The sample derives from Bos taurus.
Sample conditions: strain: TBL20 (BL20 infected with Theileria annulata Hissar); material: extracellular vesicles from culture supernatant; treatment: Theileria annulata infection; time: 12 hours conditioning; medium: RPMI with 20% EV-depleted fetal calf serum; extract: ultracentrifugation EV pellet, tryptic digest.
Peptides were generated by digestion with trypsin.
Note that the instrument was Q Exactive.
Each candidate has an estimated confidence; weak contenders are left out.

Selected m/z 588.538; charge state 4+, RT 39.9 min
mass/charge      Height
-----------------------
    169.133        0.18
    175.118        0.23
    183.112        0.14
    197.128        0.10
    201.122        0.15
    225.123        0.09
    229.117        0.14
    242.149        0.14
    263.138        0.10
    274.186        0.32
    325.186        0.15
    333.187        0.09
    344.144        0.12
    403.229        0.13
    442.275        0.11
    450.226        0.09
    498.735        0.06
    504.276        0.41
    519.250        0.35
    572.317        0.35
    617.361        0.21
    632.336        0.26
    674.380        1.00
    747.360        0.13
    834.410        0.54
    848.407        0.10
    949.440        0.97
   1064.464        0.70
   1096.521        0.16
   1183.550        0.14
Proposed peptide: IQPVQVHDNHSFTTDLGEGTR (near certain)
Molecular formula: C100H155N31O35; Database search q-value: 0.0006; From protein: Sushi domain containing 3 (SUSD3, A0AAA9U2P5); Residues: 178-198; Taxon: Bos taurus; Precursor neutral mass: 2350.123 Da; Stretches of unproven order: I1-Q2, P3-H10, F12-T13, G17-E18, G19-T20
Ions assigned:
| m/z | ion |
|---|---|
| 175.118 | y1 |
| 225.123 | b2-NH3 |
| 242.149 | b2 |
| 325.186 | int(QPV) |
| 333.187 | y3 |
| 519.250 | y5 |
| 632.336 | y6 |
| 747.360 | y7 |
| 848.407 | y8 |
| 1096.521 | y10 |
| 1183.550 | y11 |